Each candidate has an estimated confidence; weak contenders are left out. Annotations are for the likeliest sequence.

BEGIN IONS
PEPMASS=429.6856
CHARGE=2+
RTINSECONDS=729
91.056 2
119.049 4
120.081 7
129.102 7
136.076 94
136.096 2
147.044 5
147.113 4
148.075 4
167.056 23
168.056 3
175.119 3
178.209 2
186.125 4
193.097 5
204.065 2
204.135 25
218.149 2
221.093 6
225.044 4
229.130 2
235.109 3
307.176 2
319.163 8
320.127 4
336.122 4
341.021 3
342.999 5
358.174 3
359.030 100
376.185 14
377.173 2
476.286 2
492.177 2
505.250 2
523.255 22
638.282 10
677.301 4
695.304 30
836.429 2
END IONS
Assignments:
147.113	y1
204.135	y2
319.163	y3
376.185	y4
523.255	y5
638.282	y6
695.304	y7
221.093	b2
336.122	b3
129.102	y1-H2O
186.125	y2-H2O
358.174	y4-H2O
193.097	a2
320.127	GDF internal
120.081	immonium F
136.076	immonium Y
ID: YGDFGDGK [very strong, 99%]
Elemental formula: C38H51N9O14 | Error: +1.3 ppm | Explained intensity: 57% | Bonds covered: 7 of 7 | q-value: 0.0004 | Order not fixed by the main ion series: none

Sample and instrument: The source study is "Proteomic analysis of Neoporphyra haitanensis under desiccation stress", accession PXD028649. This sample is of Pyropia haitanensis origin. Experimental condition: material: thalli; treatment: desiccation to 5% relative water content. Enzymatic digestion was performed using trypsin. Spectra were recorded on Orbitrap Fusion Lumos using HCD fragmentation.